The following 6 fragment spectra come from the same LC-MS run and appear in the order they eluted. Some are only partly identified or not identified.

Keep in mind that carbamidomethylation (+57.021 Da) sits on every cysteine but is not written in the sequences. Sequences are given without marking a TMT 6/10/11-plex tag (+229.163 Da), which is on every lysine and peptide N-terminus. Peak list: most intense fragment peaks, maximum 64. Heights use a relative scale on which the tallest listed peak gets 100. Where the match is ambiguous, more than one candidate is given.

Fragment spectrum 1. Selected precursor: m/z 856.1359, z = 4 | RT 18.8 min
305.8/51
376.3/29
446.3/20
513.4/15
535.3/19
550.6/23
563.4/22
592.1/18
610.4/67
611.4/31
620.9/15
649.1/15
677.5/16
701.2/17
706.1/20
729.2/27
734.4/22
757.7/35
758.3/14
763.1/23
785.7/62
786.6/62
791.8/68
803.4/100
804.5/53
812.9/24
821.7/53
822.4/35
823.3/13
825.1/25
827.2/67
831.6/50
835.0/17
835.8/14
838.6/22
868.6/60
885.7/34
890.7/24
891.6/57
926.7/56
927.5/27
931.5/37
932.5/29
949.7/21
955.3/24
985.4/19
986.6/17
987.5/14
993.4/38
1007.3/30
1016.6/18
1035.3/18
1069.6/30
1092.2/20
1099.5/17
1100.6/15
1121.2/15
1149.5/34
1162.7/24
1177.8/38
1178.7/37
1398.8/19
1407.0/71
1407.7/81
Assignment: TDNAGDQHGGGGGGGGGAGAAGGGGGGENYD(-h2o)DPHK
Conf.: 40%
Other contenders: TDNAGDQHGGGGGGGGGAGAAGGGGGGENYDD(-h2o)PHK, probability 40%
The doubt is over which residue is modified.
Peak labels (first sequence): y3²⁺ at 305.8, y1 at 376.3, b2 at 446.3, y2 at 513.4, y7²⁺ at 550.6, b9²⁺ at 563.4, b10²⁺ at 592.1, y3 at 610.4, y3 M+1 at 611.4, b12²⁺ at 649.1, b13²⁺ at 677.5, b14²⁺ at 706.1, y12²⁺ at 729.2, b15²⁺ at 734.4, y13²⁺ at 757.7, b16²⁺ at 763.1, b17²⁺ at 791.8, b6 at 803.4, b6 M+1 at 804.5, y15²⁺ at 821.7, b18²⁺ at 827.2, y17²⁺ at 885.7, b20²⁺ at 890.7, b21²⁺ at 926.7, b7 at 931.5, y19²⁺ at 949.7, y6 at 985.4, y22²⁺ at 1035.3, y24²⁺ at 1092.2, y7 at 1099.5, y26²⁺ at 1149.5, y27²⁺ at 1177.8, b32²⁺ at 1407.0

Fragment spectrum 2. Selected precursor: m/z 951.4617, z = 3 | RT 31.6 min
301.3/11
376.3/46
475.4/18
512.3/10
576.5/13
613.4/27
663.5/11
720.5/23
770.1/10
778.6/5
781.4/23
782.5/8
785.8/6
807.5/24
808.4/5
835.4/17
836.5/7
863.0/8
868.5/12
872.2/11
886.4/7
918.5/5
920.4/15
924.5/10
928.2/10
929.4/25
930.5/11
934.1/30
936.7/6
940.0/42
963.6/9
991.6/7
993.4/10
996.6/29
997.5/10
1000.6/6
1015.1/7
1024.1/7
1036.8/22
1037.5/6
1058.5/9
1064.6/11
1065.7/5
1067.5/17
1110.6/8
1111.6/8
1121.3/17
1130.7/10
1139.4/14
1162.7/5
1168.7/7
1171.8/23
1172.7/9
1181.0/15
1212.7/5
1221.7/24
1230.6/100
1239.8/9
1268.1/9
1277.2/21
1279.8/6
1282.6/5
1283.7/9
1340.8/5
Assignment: APNTPASGANGDGSM(ox)SQTQS(fo)GSTVK
Conf.: 55%
Other contenders: APNTPASGANGDGSM(ox)S(fo)QTQSGSTVK, probability 15%; APNTPASGANGDGSM(ox)SQT(fo)QSGSTVK, probability 15%
The doubt is over which residue is modified.
Peak labels (first sequence): b1 at 301.3, y1 at 376.3, y2 at 475.4, b3 at 512.3, y3 at 576.5, b4 at 613.4, y4 at 663.5, y5 at 720.5, b15-H2O²⁺ at 778.6, b6 at 781.4, b6 M+1 at 782.5, y13²⁺ at 785.8, y15-H2O²⁺ at 863.0, b7 at 868.5, y15²⁺ at 872.2, y16²⁺ at 929.4, y7 at 963.6, y18²⁺ at 993.4, b9 at 996.6, b9 M+1 at 997.5, b19-H2O²⁺ at 1000.6, y19²⁺ at 1036.8, y8 at 1064.6, y8 M+1 at 1065.7, b10 at 1110.6, y10 at 1279.8, b12 at 1282.6

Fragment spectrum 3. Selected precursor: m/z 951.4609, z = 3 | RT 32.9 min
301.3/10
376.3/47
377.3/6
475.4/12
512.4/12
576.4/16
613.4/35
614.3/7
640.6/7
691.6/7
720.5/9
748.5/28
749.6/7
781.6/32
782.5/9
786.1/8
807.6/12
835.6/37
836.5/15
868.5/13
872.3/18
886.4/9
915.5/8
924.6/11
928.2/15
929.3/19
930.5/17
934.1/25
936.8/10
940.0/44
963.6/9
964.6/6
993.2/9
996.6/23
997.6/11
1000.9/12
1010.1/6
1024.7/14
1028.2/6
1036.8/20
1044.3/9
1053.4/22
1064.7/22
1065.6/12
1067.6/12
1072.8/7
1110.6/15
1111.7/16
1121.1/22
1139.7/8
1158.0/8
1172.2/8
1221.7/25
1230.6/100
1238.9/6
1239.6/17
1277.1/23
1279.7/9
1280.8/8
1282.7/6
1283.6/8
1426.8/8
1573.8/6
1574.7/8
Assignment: APNTPASGANGDGSM(ox)SQTQSGS(fo)TVK
Conf.: 80%
Other contenders: APNTPASGANGDGSM(ox)SQTQSGST(fo)VK, probability 5%
The doubt is over which residue is modified.
Peak labels (first sequence): b1 at 301.3, y1 at 376.3, y1 M+1 at 377.3, y2 at 475.4, b3 at 512.4, y3 at 576.4, b4 at 613.4, b4 M+1 at 614.3, y10²⁺ at 640.6, y4 at 691.6, y5 at 748.5, y5 M+1 at 749.6, b6 at 781.6, b6 M+1 at 782.5, y13²⁺ at 786.1, y6 at 835.6, y6 M+1 at 836.5, b7 at 868.5, y15²⁺ at 872.3, y16²⁺ at 929.3, y7 at 963.6, y18²⁺ at 993.2, b9 at 996.6, b9 M+1 at 997.6, y19²⁺ at 1036.8, b20²⁺ at 1053.4, y8 at 1064.7, y8 M+1 at 1065.6, b21-H2O²⁺ at 1072.8, b10 at 1110.6, y21-H2O²⁺ at 1111.7, y10 at 1279.7, y10 M+1 at 1280.8, b12 at 1282.7, y11 at 1426.8, b15 at 1573.8

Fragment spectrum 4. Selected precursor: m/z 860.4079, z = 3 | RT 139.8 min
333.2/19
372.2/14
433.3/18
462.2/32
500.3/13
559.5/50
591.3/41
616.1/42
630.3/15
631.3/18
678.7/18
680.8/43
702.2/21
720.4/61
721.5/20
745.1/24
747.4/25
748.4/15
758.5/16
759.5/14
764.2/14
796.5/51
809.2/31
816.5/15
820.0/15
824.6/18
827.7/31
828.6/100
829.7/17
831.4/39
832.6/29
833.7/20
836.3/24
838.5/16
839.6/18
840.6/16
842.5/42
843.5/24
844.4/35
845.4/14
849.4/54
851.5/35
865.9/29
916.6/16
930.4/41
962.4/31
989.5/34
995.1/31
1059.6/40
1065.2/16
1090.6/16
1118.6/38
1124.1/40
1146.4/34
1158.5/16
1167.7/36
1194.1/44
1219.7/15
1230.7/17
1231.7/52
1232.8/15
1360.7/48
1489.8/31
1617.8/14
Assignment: M(ox)QQN(deam)IQELEEQLEEEESAR
Conf.: 40%
Other contenders: M(ox)QQ(deam)NIQELEEQLEEEESAR, probability 20%; M(ox)QQNIQ(deam)ELEEQLEEEESAR, probability 20%; M(ox)Q(deam)QNIQELEEQLEEEESAR, probability 20%
The doubt is over which residue is modified.
Peak labels (first sequence): y3 at 333.2, y4 at 462.2, y5 at 591.3, b9²⁺ at 680.8, y6 at 720.4, y6 M+1 at 721.5, b11²⁺ at 809.2, b5-NH3 at 844.4, b5-NH3 M+1 at 845.4, y7 at 849.4, b12²⁺ at 865.9, y15²⁺ at 916.6, b13²⁺ at 930.4, y8 at 962.4, b6 at 989.5, b14²⁺ at 995.1, b15²⁺ at 1059.6, y9 at 1090.6, b7 at 1118.6, b16²⁺ at 1124.1, b17-H2O²⁺ at 1158.5, b17²⁺ at 1167.7, b18-H2O²⁺ at 1194.1, y10 at 1219.7, b8 at 1231.7, b8 M+1 at 1232.8, b9 at 1360.7, b10 at 1489.8, b11 at 1617.8

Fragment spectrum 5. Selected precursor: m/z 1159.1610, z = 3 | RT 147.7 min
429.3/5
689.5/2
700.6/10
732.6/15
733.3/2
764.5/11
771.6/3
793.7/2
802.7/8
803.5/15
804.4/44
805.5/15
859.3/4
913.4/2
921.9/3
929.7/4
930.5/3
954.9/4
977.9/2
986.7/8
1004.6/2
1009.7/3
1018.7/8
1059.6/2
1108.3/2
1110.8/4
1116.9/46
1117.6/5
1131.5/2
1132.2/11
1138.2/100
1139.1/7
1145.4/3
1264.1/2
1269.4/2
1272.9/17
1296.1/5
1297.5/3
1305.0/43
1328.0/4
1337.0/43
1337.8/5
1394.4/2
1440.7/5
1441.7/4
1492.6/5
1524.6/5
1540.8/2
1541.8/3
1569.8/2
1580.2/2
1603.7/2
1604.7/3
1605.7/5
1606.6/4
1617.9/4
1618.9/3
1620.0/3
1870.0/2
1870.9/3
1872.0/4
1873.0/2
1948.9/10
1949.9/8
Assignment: AQPYDPNFYDETYDYGGFTM(diox)MFDDRR
Conf.: 20%
Other contenders: AQPYDPNFYDETYDYGGFTMM(diox)FDDRR, probability 20%
The doubt is over which residue is modified.
Peak labels (first sequence): y12²⁺ at 764.5, b5 at 804.4, b5 M+1 at 805.5, y20³⁺ at 859.3, y16²⁺ at 1018.7, y21²⁺ at 1337.0, b10 at 1440.7, b10 M+1 at 1441.7, a11 at 1541.8, b11 at 1569.8, b14 at 1948.9, b14 M+1 at 1949.9

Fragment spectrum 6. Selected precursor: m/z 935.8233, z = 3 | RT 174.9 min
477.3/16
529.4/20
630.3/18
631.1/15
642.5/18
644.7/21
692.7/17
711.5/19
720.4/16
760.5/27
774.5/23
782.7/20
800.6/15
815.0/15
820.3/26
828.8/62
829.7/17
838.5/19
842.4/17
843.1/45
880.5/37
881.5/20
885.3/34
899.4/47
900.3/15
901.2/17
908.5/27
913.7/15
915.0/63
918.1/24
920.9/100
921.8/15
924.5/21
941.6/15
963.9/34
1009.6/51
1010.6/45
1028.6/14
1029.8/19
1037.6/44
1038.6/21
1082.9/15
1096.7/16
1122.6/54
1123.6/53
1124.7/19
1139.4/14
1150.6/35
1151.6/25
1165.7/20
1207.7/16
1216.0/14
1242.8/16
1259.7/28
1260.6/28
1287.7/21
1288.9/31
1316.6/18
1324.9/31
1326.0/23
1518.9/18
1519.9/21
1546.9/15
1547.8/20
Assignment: DALLSALS(fo)IQNYHLECNETK
Conf.: 55%
Other contenders: DALLS(fo)ALSIQNYHLECNETK, probability 30%
The doubt is over which residue is modified.
Peak labels (first sequence): y2 at 477.3, b3 at 529.4, y8²⁺ at 630.3, b4 at 642.5, b11²⁺ at 692.7, b5-H2O at 711.5, y4 at 720.4, b6 at 800.6, b13²⁺ at 842.4, y5 at 880.5, y5 M+1 at 881.5, b14²⁺ at 899.4, b7 at 913.7, b15²⁺ at 963.9, y6 at 1009.6, b8 at 1028.6, y16²⁺ at 1082.9, y7 at 1122.6, y17²⁺ at 1139.4, b19²⁺ at 1216.0, y8 at 1259.7, b12 at 1546.9

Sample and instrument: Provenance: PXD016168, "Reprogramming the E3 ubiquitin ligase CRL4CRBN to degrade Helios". Origin (species): Homo sapiens. Sample details: run type: fraction series; strain: Jurkat; material: cells; health: T-cell acute lymphoblastic leukemia cell line; time: 4 hours; tmt channels: vehicle (DMSO) x3, ALV1 1 µM, ALV2 1 µM; fraction: 23. The peptides come from proteins digested with trypsin. MS/MS on Orbitrap Fusion Lumos, fragmentation by CID. The fragment scans are low resolution (about ±0.5 m/z).